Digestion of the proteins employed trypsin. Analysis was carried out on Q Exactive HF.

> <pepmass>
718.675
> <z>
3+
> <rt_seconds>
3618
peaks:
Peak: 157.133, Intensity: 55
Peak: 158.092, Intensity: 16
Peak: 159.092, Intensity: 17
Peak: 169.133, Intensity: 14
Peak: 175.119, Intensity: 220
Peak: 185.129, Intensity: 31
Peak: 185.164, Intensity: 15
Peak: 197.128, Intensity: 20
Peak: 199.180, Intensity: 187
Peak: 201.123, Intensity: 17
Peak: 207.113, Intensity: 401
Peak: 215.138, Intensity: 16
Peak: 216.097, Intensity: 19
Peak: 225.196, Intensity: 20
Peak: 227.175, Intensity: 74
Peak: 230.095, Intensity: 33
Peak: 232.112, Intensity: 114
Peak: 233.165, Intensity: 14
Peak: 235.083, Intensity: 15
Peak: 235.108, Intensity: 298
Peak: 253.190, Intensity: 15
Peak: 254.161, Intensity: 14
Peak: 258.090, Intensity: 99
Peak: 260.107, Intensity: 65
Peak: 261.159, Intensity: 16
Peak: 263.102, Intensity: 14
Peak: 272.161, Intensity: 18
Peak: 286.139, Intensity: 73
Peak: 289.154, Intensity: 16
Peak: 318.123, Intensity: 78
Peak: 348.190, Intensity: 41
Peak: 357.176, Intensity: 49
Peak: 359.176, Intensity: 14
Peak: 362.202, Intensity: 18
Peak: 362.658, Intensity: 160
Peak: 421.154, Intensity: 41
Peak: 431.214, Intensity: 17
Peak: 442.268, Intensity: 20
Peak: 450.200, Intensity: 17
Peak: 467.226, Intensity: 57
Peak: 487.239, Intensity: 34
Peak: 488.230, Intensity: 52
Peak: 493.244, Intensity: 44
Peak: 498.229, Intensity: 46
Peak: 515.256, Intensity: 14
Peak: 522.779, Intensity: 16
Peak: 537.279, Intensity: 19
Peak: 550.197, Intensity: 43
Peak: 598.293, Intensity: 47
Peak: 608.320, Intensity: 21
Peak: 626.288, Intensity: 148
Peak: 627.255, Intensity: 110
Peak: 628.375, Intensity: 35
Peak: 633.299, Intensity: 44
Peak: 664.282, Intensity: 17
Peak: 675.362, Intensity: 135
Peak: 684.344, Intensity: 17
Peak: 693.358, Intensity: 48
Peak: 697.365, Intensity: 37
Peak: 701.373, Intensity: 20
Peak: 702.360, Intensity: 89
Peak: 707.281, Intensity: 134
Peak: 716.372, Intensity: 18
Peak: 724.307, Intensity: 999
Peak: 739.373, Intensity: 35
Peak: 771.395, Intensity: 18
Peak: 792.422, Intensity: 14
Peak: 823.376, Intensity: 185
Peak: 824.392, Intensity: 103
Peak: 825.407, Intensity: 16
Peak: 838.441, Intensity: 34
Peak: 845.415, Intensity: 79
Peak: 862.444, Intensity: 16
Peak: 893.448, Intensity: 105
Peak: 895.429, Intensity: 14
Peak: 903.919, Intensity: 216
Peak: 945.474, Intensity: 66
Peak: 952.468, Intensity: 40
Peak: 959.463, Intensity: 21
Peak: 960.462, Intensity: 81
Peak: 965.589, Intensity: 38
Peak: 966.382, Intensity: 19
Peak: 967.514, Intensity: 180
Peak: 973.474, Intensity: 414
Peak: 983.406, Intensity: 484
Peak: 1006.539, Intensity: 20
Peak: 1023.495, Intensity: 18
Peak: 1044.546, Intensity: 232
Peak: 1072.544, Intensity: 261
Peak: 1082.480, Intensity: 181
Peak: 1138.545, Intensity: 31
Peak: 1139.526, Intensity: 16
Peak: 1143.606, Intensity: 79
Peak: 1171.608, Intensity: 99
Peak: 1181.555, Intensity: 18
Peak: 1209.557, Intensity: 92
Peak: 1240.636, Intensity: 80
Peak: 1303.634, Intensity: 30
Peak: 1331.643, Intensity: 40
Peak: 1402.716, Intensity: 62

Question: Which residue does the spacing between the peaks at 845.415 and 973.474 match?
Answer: A difference of 128.059 is observed; it matches glutamine (Q), residue mass 128.059.

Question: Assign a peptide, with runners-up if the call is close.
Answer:
* SFIPRDEQVVC[+57.0215]VPC[+57.0215]YER (0.99)

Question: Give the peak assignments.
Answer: 175.119 y1 +R, 467.226 y3 +YE, 627.255 y4 +C[+57.0215], 724.307 y5 +P, 362.658 y5^2, 823.376 y6 +V, 983.406 y7 +C[+57.0215], 1082.480 y8 +V, 903.919 y14^2, 960.462 y15^2 +I, 235.108 b2 +SF, 348.190 b3 +I, 716.372 b6 +PRD, 845.415 b7 +E, 973.474 b8 +Q, 487.239 b8^2, 1072.544 b9 +V, 1171.608 b10 +V, 1331.643 b11 +C[+57.0215], 158.092 y1-NH3, 450.200 y3-NH3, 707.281 y5-NH3, 966.382 y7-NH3, 207.113 a2, 945.474 a8, 1044.546 a9, 169.133 internal VP-CO, 197.128 internal VP, 230.095 internal PC[+57.0215]-CO, 232.112 internal VC[+57.0215]-CO, 233.165 internal FI-CO, 254.161 internal PR, 258.090 internal PC[+57.0215], 260.107 internal VC[+57.0215], 261.159 internal FI, 357.176 internal EQV, 359.176 internal VVC[+57.0215], 421.154 internal PC[+57.0215]Y, 498.229 internal PRDE, 550.197 internal PC[+57.0215]YE, 626.288 internal PRDEQ

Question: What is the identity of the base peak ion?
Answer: The peak at m/z 724.307 comes from y5, that is, the last 5 residues (PCYER), charge 1+.

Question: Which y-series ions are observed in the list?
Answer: y1, y3, y4, y5, y6, y7, y8, y14 and y15.